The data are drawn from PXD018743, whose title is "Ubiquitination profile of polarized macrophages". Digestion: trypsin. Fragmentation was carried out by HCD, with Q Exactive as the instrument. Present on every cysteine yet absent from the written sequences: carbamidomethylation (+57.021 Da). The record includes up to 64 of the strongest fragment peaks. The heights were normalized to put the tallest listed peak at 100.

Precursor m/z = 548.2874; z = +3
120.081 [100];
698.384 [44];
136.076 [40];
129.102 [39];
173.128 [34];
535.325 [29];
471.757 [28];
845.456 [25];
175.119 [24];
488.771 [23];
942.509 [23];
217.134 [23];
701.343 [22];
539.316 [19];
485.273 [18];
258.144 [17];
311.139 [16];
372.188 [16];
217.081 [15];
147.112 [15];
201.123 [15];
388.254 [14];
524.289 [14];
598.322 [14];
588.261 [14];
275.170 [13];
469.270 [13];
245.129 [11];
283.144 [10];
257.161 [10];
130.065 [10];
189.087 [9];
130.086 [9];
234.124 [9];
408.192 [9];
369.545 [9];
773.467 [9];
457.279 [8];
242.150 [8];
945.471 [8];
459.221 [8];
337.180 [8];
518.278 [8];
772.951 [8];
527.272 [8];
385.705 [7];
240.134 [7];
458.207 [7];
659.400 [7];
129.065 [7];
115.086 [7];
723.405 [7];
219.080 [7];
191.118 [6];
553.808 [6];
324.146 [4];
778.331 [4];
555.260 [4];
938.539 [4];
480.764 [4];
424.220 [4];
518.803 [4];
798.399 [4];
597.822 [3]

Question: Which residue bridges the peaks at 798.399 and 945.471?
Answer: The gap amounts to 147.072; the matching residue is phenylalanine (F) at residue mass 147.068.

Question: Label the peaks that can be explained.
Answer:
| m/z | ion |
|---|---|
| 147.11 | y1 |
| 275.17 | y2 |
| 388.25 | y3 |
| 535.33 | y4 |
| 698.38 | y5 |
| 845.46 | y6 |
| 942.51 | y7 |
| 471.76 | y7²⁺ |
| 217.08 | b2 |
| 459.22 | b3 |
| 588.26 | b4 |
| 701.34 | b5 |
| 798.40 | b6 |
| 945.47 | b7 |
| 129.10 | y1-H2O |
| 130.09 | y1-NH3 |
| 257.16 | y2-H2O |
| 258.14 | y2-NH3 |
| 189.09 | a2 |
| 217.13 | internal PF-CO |
| 242.15 | internal LQ |
| 245.13 | internal PF |
| 283.14 | internal FY-CO |
| 311.14 | internal FY |
| 372.19 | internal EK[+114.0429] |
| 408.19 | internal PFY |
| 424.22 | internal YFL |
| 458.21 | internal FYF |
| 485.27 | internal K[+114.0429]EL |
| 555.26 | internal PFYF |
| 120.08 | F immonium |
| 136.08 | Y immonium |

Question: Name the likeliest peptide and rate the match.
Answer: SEK[+114.0429]ELPFYFLQK
Confidence in the match: high, 99%

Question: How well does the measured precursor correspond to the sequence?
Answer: Calc. m/z 548.2874, error +0.1 ppm.